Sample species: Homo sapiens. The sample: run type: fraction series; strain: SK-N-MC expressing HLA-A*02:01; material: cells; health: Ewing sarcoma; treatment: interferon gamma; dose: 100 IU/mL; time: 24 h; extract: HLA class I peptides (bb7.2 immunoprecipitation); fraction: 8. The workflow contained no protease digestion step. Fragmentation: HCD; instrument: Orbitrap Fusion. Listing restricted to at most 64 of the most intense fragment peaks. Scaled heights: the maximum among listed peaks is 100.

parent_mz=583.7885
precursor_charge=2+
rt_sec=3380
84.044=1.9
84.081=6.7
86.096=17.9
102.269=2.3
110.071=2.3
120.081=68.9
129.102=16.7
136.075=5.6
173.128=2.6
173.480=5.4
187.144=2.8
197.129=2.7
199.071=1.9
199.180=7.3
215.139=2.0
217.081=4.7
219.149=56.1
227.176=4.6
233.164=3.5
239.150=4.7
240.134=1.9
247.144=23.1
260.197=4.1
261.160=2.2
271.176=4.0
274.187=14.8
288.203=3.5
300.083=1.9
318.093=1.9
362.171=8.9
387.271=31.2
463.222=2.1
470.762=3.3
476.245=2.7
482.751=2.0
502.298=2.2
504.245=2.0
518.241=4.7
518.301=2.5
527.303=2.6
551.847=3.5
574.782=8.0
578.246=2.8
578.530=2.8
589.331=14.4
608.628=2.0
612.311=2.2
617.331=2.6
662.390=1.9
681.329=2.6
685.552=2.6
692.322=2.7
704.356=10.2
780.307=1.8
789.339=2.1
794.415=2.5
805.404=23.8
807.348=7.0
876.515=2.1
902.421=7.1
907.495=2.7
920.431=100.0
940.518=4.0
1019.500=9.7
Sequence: FVDTDSDVRL
Conf.: 99%
Modified residues: none
Calculated monoisotopic mass: 1165.5615 Da
Share of listed intensity explained: 73%
Cleavages seen: 9 of 9
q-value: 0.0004
Precursor neutral mass: 1165.562 Da
Ion assignments: [(86.096, "imm. L/I"), (120.081, "imm. F"), (199.071, "int DT-H2O"), (217.081, "int DT"), (219.149, "a2"), (247.144, "b2"), (271.176, "y2-NH3"), (288.203, "y2"), (300.083, "int DSD-H2O"), (318.093, "int DSD"), (362.171, "b3"), (387.271, "y3"), (463.222, "b4"), (502.298, "y4"), (518.241, "b9^2+"), (574.782, "p-H2O^2+"), (578.246, "b5"), (589.331, "y5"), (704.356, "y6"), (780.307, "b7"), (805.404, "y7"), (902.421, "y8-H2O"), (920.431, "y8"), (1019.500, "y9")]